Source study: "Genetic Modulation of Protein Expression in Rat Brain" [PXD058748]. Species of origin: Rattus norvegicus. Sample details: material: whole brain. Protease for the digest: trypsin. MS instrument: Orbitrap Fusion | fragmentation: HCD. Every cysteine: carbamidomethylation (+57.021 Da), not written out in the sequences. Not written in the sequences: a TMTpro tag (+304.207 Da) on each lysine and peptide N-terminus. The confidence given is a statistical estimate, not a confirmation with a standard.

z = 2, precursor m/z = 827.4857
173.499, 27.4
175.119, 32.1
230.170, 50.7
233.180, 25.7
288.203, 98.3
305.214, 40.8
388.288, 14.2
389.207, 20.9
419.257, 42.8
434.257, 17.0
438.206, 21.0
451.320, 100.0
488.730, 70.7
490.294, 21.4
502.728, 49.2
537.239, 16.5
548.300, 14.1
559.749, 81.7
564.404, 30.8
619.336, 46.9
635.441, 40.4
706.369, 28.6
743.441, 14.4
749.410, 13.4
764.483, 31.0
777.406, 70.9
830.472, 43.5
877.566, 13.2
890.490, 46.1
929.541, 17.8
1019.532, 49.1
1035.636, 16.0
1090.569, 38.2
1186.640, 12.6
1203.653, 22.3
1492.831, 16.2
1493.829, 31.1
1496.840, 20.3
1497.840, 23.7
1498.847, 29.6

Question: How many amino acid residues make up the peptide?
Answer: The peptide is 10 residues long.

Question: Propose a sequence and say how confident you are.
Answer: NAESAIEALK (99%)

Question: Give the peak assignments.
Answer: 451.320 = y1, 777.406 = b5, 1019.532 = b7, 619.336 = b3, 890.490 = b6, 419.257 = b1, 305.214 = tag ion, 635.441 = y3, 1090.569 = b8, 764.483 = y4, 564.404 = y2, 706.369 = b4, 1203.653 = b9, 490.294 = b2, 1035.636 = y7, 749.410 = a5, 877.566 = y5

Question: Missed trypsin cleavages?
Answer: No site was missed.

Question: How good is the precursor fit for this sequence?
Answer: Expected m/z 827.4870; deviation -1.6 ppm.

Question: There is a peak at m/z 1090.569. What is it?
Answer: The peak at m/z 1090.569 comes from b8, that is, the first 8 residues (NAESAIEA), charge 1+.

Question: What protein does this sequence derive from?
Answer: Sarcoplasmic/endoplasmic reticulum calcium ATPase 3 (Atp2a3, P18596), residues 111 to 120.